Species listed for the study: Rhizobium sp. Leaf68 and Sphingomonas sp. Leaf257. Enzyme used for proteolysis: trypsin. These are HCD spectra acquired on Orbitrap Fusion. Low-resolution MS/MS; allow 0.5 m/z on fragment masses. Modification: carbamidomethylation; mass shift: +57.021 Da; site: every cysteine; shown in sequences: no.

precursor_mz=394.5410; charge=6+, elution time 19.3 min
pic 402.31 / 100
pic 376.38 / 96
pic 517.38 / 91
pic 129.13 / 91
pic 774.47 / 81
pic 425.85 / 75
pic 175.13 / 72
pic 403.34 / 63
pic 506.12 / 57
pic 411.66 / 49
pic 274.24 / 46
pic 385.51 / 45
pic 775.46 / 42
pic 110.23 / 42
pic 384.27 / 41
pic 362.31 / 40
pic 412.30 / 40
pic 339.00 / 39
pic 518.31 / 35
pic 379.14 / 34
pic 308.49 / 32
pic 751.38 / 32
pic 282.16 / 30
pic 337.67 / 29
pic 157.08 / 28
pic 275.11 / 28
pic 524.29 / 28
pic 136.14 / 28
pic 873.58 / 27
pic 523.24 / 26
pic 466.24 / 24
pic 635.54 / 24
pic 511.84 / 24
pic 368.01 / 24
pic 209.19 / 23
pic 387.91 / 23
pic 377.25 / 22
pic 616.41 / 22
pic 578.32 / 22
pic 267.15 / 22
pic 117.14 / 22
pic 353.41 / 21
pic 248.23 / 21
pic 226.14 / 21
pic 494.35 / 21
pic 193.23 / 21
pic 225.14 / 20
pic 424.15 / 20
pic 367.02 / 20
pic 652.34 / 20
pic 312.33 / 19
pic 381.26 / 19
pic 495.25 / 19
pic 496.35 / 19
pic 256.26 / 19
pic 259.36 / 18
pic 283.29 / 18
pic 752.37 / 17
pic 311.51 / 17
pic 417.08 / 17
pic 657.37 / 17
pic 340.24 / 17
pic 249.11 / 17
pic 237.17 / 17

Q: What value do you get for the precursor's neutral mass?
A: Mass (neutral) 2361.202 Da, computed as (m/z − 1.00728) × 6.

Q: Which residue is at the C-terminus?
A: Arginine (R).

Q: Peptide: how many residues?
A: The peptide is 22 residues long.

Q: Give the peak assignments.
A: y1 +R = 175.13; y2 +V = 274.24; y3 +K = 402.31; y4 +D = 517.38; y4 2+ = 259.36; y5 +V = 616.41; y7 +GT = 774.47; y7 2+ = 387.91; y8 +V = 873.58; y11 2+ +GSH = 578.32; y12 2+ +D = 635.54; b4 = 494.35; b6 +QE = 751.38; b6 2+ = 376.38; b7 2+ +V = 425.85; y3-H2O = 384.27; immonium H = 110.23; y4 isotope = 518.31; b6 isotope = 752.37; y7 isotope = 775.46

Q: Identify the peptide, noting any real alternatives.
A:
  VKEHQEVVGSDGSHVGTVDKVR (prob. 0.99)

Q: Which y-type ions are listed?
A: y1, y2, y3, y4, y5, y7, y8, y11 and y12.

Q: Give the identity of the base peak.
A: That's y3 at m/z 402.31, in other words the last 3 residues (KVR), charge 1+.

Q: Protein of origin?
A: DUF2171 domain-containing protein (N4G62_07690, A0ABU5LPN5, Sphingomonas sanguinis), residues 281 to 302 (not unique: other genes encoding it, 4).